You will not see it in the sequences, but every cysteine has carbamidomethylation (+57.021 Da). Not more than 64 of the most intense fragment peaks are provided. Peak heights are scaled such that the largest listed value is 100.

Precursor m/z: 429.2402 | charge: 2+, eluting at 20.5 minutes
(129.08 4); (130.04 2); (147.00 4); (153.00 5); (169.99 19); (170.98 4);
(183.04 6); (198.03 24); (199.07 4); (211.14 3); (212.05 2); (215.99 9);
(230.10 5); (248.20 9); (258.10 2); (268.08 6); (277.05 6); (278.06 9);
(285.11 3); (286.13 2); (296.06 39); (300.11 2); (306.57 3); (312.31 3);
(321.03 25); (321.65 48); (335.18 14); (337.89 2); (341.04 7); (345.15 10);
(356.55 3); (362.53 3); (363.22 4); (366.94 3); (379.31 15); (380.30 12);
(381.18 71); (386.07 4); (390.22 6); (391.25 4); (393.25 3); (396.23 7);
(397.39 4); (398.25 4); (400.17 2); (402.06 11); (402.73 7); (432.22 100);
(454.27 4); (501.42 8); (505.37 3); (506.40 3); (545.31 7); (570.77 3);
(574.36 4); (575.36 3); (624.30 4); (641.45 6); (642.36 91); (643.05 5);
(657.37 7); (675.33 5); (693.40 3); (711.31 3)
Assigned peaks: 129.08 = y1-H2O; 147.00 = y1; 198.03 = b2-H2O; 215.99 = b2; 230.10 = y2-H2O; 248.20 = y2; 285.11 = a3; 296.06 = b3-NH3; 321.65 = y6^2; 335.18 = y3; 432.22 = y4; 545.31 = y5; 642.36 = y6; 693.40 = b7-H2O; 711.31 = b7
Best hit: QSPLPSTK - 99%
Calculated mass: 856.4654 Da | Precursor error: +0.5 ppm | Share of listed intensity explained: 52% | Cleavages seen: 6 of 7 | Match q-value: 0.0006 | Residues the ladder does not order: Q1-S2

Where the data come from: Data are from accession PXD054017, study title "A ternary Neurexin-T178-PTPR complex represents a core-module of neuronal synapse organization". The study covers Mus musculus and Rattus norvegicus. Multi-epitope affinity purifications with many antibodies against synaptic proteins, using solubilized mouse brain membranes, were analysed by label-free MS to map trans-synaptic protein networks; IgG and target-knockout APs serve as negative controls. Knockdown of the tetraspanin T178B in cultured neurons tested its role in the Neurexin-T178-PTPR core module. Experimental condition: material: brain membrane fraction; treatment: affinity purification with anti-NRX1-3; method: Orbitrap Elite, CID top10. The sample was digested using trypsin. Tandem mass spectra were obtained by CID. Fragment m/z values are accurate only to about 0.5.